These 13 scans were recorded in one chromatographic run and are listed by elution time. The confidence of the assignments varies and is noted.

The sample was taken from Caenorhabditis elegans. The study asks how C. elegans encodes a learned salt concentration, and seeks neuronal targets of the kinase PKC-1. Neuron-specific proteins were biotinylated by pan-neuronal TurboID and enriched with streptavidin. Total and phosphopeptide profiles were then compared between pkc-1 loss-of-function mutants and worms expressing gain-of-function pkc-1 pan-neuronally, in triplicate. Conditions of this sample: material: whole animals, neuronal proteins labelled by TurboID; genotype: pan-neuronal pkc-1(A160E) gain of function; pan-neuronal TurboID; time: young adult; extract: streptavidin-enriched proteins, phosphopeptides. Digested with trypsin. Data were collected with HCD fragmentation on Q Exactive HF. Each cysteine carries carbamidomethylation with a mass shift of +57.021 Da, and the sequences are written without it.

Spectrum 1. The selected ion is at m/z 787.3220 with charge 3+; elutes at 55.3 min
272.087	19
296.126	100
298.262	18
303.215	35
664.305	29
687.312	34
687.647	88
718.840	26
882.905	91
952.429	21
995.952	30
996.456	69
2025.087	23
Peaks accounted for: 303.215 (y2 +KR); 882.905 (y16^2); 995.952 (y18^2 +PE); 664.305 (y18^3); 272.087 (b3-H3PO4); 996.456 (y18^2 isotope)
Candidate peptides:
* SDS(+79.97)PENSQESAGGEEKSEEKR	uncertain
* S(+79.97)DSPENSQESAGGEEKSEEKR	outside chance

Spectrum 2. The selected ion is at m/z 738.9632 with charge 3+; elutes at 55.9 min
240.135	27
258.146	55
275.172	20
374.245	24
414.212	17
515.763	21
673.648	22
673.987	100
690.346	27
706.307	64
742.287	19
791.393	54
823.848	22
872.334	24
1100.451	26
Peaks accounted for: 275.172 (y2 +QK); 374.245 (y3 +V); 690.346 (y6 +SND); 791.393 (y7 +T); 742.287 (b6); 258.146 (y2-NH3); 515.763 (y9-H2O^2); 414.212 (b4-H3PO4); 872.334 (b15-H3PO4^2); 706.307 (prec-H3PO4^3)
Candidate peptides:
* SRTS(+79.97)TEES(+79.97)EEKTSNDVQK	outside chance
* S(+79.97)RTSTEES(+79.97)EEKTSNDVQK	outside chance
* SRT(+79.97)STEES(+79.97)EEKTSNDVQK	outside chance
* SRTS(+79.97)T(+79.97)EESEEKTSNDVQK	outside chance

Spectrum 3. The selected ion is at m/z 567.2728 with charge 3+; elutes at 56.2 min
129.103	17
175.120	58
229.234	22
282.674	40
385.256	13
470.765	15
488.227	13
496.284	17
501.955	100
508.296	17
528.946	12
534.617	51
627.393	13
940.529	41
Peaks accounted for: 175.120 (y1 +R); 385.256 (y3 +PI); 627.393 (y5 +NK); 940.529 (y8 +PTD); 470.765 (y8^2); 488.227 (b8-H3PO4^2); 534.617 (prec-H3PO4^3)
Candidate peptides:
* LRS(+79.97)RS(+79.97)PTDNKPIR	probable

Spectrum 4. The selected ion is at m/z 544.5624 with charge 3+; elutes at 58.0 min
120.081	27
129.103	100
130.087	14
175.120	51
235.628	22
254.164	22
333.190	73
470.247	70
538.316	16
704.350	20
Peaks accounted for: 175.120 (y1 +R); 333.190 (y3 +SA); 470.247 (y4 +H); 235.628 (y4^2); 704.350 (y6 +SF); 120.081 (immonium F)
Candidate peptides:
* KES(+79.97)TGDTESFHSAR	uncertain
* KESTGDT(+79.97)ESFHSAR	outside chance
* KEST(+79.97)GDTESFHSAR	outside chance

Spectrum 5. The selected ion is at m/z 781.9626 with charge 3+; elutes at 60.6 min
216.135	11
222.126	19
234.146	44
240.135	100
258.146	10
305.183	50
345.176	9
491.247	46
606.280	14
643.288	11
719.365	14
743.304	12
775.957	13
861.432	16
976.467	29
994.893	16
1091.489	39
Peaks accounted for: 234.146 (y2 +SK); 305.183 (y3 +A); 491.247 (y5 +AD); 606.280 (y6 +D); 719.365 (y7 +L); 861.432 (y9 +AA); 976.467 (y10 +D); 1091.489 (y11 +D); 643.288 (y13^2 +GH); 258.146 (b2 +EK); 345.176 (b3 +S); 216.135 (y2-H2O); 994.893 (y20-H3PO4^2); 240.135 (b2-H2O); 775.957 (prec-H2O^3)
Candidate peptides:
* EKSDS(+79.97)DSDDGHDDAALDADASK	uncertain
* EKSDSDS(+79.97)DDGHDDAALDADASK	uncertain
* EKS(+79.97)DSDSDDGHDDAALDADASK	outside chance

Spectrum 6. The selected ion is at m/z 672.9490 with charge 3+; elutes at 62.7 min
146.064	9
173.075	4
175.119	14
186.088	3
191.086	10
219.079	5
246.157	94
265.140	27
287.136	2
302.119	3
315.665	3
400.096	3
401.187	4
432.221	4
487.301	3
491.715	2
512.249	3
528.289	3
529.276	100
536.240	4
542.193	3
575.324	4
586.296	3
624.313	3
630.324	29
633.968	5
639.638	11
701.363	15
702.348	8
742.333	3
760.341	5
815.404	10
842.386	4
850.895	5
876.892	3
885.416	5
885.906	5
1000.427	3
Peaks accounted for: 175.119 (y1 +R); 246.157 (y2 +A); 432.221 (y4 +AD); 529.276 (y5 +P); 265.140 (y5^2); 630.324 (y6 +T); 315.665 (y6^2); 701.363 (y7 +A); 815.404 (y8 +N); 219.079 (b2 +MS); 400.096 (b3 +T(+79.97)); 512.249 (y5-NH3); 850.895 (y16-H3PO4^2); 302.119 (b3-H3PO4); 401.187 (b4-H3PO4); 542.193 (b9-H2O^2); 191.086 (a2); 186.088 (int. NA); 287.136 (int. TNA)
Candidate peptides:
* MST(+79.97)VDREDSTNATPADAR	favoured
* MSTVDREDS(+79.97)TNATPADAR	outside chance

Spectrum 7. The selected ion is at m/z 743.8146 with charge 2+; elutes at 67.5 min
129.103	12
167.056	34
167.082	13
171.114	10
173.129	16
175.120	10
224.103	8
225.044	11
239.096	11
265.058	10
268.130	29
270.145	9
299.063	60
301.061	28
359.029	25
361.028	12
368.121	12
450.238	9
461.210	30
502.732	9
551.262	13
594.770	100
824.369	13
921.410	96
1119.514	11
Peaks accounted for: 175.120 (y1 +R); 551.262 (y5); 824.369 (y8 +SAD); 921.410 (y9 +P); 461.210 (y9^2); 1119.514 (y11 +PT); 368.121 (b3 +TVS(+79.97)); 502.732 (y10-H2O^2); 594.770 (y12-H3PO4^2); 270.145 (b3-H3PO4); 173.129 (a2); 265.058 (int. S(+79.97)P)
Candidate peptides:
* TVS(+79.97)PTPSADSMASR	probable

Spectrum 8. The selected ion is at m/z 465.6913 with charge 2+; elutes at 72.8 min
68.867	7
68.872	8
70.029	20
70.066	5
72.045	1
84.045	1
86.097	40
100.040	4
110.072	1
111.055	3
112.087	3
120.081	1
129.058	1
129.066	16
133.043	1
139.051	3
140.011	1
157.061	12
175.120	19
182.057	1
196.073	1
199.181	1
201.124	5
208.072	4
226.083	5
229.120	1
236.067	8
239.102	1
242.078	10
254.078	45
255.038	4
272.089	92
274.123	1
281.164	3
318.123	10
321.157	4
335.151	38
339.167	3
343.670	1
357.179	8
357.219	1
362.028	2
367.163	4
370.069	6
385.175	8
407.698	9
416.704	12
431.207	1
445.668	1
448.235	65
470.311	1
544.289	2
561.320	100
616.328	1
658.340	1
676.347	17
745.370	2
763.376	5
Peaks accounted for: 175.120 (y1 +R); 335.151 (y2 +C); 448.235 (y3 +L); 561.320 (y4 +L); 281.164 (y4^2); 676.347 (y5 +D); 763.376 (y6 +S); 255.038 (b2 +S(+79.97)S); 370.069 (b3 +D); 318.123 (y2-NH3); 431.207 (y3-NH3); 544.289 (y4-NH3); 658.340 (y5-H2O); 745.370 (y6-H2O); 157.061 (b2-H3PO4); 272.089 (b3-H3PO4); 385.175 (b4-H3PO4); 140.011 (a1); 416.704 (prec-H3PO4^2); 201.124 (int. DL-CO); 229.120 (int. DL); 274.123 (int. LC); 86.097 (immonium L/I); 112.087 (immonium R-NH3); 133.043 (immonium C(cam))
Candidate peptides:
* S(+79.97)SDLLCR	probable
* SS(+79.97)DLLCR	outside chance

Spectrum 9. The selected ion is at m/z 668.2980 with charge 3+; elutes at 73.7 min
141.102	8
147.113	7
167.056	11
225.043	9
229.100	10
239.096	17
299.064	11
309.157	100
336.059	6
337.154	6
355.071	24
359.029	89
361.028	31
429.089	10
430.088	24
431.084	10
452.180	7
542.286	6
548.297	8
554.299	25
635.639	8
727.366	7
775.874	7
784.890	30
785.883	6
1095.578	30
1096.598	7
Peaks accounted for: 147.113 (y1 +K); 554.299 (y4 +PFY); 1095.578 (y9); 548.297 (y9^2); 727.366 (y12^2 +DDK); 784.890 (y13^2 +D); 336.059 (b3 +(-17.03)-QGS(+79.97)); 775.874 (y13-H2O^2); 337.154 (b4-H3PO4); 452.180 (b5-H3PO4); 635.639 (prec-H3PO4^3)
Candidate peptides:
* (-17.03)-QGS(+79.97)VDDDKPSTQKPFYK	probable

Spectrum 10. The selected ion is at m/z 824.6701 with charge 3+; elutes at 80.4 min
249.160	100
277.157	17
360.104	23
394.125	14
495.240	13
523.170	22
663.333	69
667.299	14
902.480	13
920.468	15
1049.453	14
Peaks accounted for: 495.240 (y5); 663.333 (y7 +PA); 920.468 (y9 +EK); 277.157 (b2 +IY); 667.299 (y14-H3PO4^2); 1049.453 (y20-H3PO4^2); 249.160 (a2); 360.104 (int. DDE); 394.125 (int. YDD); 523.170 (int. YDDE)
Candidate peptides:
* IYDDEYLEGGS(+79.97)DDEKPASSSSK	uncertain

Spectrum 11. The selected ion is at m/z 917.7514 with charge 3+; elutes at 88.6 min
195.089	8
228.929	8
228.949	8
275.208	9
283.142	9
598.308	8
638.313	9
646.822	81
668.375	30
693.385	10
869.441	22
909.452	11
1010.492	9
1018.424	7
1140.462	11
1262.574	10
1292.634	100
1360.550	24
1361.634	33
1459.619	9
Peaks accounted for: 275.208 (y2 +KK); 693.385 (y6); 909.452 (y8 +TD); 1010.492 (y9 +T); 1292.634 (y12 +PGQ); 646.822 (y12^2); 1140.462 (b9); 1360.550 (b11 +YG); 1459.619 (b12 +V); 638.313 (y12-NH3^2); 1262.574 (b11-H3PO4); 1361.634 (b12-H3PO4); 283.142 (int. PGQ)
Candidate peptides:
* KQMS(+79.97)VEELDYGVPGQTTDTTTDKK	probable

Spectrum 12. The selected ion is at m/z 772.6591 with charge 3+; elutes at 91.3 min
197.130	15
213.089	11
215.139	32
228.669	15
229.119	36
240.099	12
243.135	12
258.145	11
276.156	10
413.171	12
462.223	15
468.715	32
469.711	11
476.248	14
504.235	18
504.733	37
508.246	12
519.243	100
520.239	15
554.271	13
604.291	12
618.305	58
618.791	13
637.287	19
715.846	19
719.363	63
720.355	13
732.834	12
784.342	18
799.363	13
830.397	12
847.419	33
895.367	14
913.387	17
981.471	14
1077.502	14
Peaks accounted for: 276.156 (y2 +EK); 462.223 (y4 +GE); 519.243 (y5 +G); 618.305 (y6 +V); 719.363 (y7 +T); 847.419 (y8 +Q); 1077.502 (y10 +TE); 243.135 (b2 +EI); 258.145 (y2-H2O); 830.397 (y8-NH3); 784.342 (b7-H3PO4); 913.387 (b8-H3PO4); 215.139 (a2); 229.119 (int. ID)
Candidate peptides:
* EIVS(+79.97)DEEEIDTEQTVGGEEK	probable

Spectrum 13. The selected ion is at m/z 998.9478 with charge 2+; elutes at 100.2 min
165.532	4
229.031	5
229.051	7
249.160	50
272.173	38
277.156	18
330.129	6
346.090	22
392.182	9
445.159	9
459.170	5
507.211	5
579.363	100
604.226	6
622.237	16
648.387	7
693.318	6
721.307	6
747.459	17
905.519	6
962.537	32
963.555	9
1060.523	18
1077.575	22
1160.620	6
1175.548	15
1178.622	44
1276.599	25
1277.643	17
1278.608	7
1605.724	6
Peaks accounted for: 272.173 (y2 +PR); 579.363 (y5 +PPL); 1060.523 (y10); 1175.548 (y11 +D); 1276.599 (y12 +T); 1605.724 (y15 +DDV); 277.156 (b2 +YL); 392.182 (b3 +D); 507.211 (b4 +D); 622.237 (b5 +D); 721.307 (b6 +V); 648.387 (y6-H3PO4); 747.459 (y7-H3PO4); 905.519 (y9-H3PO4); 962.537 (y10-H3PO4); 1077.575 (y11-H3PO4); 1178.622 (y12-H3PO4); 604.226 (b5-H2O); 249.160 (a2); 330.129 (int. DDV); 346.090 (int. DDD); 445.159 (int. DDDV); 459.170 (int. LDDD)
Candidate peptides:
* YLDDDVTDGGTVS(+79.97)PPLPR	secure